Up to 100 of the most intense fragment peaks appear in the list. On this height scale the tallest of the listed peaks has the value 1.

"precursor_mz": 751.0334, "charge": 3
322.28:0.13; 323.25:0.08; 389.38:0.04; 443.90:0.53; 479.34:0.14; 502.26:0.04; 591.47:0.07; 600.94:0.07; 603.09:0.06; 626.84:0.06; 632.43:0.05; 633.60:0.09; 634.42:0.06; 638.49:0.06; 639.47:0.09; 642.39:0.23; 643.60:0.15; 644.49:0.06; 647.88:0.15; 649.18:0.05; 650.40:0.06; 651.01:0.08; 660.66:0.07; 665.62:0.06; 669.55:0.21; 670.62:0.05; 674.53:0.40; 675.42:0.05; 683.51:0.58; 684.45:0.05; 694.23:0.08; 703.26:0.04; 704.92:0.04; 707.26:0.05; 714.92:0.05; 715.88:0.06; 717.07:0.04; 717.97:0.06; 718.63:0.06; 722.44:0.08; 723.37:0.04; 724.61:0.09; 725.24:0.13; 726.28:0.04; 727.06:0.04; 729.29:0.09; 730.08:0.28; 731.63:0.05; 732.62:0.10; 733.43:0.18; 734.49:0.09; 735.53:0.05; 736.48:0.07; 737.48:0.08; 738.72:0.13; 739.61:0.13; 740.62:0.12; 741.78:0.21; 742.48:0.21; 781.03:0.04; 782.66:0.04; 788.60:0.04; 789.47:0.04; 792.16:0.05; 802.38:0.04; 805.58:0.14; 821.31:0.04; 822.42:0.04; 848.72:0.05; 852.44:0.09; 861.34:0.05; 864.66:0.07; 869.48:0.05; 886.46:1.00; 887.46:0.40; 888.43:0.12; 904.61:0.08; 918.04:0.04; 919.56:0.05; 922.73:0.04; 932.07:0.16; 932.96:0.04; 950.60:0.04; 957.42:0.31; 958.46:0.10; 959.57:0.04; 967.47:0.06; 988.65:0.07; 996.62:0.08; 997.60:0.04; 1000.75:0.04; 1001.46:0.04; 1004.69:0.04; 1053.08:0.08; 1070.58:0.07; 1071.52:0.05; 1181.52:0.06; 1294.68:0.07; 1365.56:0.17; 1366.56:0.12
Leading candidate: SKDESGFSEDVLAPM[Oxidation]PGVIEK
Confidence in the match: 0.99
Modifications: oxidation on M15
Theoretical neutral mass: 2250.0726 Da
Precursor error: +2.6 ppm
Matched intensity: 48%
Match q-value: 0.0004
Neutral mass: 2250.078 Da
Residues whose order the peaks leave open: S1-E9, D10-V11, P14-M15, P16-V18, I19-E20
Peak labels: 642.39 is y6+; 886.46 is y8+; 443.90 is y8++; 957.42 is y9+; 479.34 is y9++; 1070.58 is y10+; 967.47 is b9+; 1181.52 is b11+; 1294.68 is b12+; 647.88 is b12++; 1365.56 is b13+; 683.51 is b13++; 805.58 is b15++; 932.07 is b18++; 1053.08 is b20++; 733.43 is b7-H2O+; 821.31 is b8-NH3+; 674.53 is b13-H2O++; 734.49 is b7-H2O+ 13C; 887.46 is y8+ 13C; 958.46 is y9+ 13C; 1071.52 is y10+ 13C; 1366.56 is b13+ 13C

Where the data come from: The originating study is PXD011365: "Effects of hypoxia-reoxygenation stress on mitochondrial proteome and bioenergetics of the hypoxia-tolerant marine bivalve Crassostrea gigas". Taxonomy: Magallana gigas. Digestion: trypsin. The method of fragmentation was CID. Fragment masses are of low resolution, good to about 0.5 m/z.